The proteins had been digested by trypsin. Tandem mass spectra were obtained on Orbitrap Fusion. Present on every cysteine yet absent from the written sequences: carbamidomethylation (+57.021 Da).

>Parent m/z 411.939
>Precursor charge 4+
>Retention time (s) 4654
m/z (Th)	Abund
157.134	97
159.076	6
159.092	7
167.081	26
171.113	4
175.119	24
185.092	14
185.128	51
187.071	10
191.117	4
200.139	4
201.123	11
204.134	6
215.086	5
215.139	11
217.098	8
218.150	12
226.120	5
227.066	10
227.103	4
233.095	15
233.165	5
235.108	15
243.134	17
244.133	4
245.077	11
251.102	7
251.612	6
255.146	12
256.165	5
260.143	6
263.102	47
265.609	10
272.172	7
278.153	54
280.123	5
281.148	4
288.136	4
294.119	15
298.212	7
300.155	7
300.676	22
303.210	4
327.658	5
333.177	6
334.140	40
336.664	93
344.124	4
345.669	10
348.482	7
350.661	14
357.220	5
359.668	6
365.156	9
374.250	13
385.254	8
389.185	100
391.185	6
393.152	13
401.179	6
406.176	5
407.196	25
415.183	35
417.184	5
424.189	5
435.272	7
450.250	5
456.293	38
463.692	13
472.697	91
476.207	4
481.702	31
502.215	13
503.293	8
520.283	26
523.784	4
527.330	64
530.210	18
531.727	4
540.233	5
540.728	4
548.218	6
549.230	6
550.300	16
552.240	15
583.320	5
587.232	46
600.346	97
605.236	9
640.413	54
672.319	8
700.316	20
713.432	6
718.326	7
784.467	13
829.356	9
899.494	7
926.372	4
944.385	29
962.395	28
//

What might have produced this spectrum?
EGSHHGIEDYLEMK
ID confidence: confident, 99%

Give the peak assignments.
mz,ion
159.08,a2
187.07,b2
260.14,y2-H2O
265.61,b5-H2O++
278.15,y2
294.12,b6-H2O++
300.16,internal GIE
350.66,b7-H2O++
359.67,b7++
389.19,y3-H2O
393.15,b4-H2O
407.20,y3
415.18,b8-H2O++
424.19,b8++
472.70,b9-H2O++
481.70,b9++
520.28,y4
530.21,b5-H2O
548.22,b5
587.23,b6-H2O
605.24,b6
700.32,b7-H2O
718.33,b7
829.36,b8-H2O
944.39,b9-H2O
962.40,b9
Probable co-eluting peptide: ALFDALPEAKR, 3+, precursor 410.90. Ions: y1 175.12, b2 185.13, y3 374.25, y4 503.29, y5 600.35, y6 713.43, y7 784.47, y8 899.49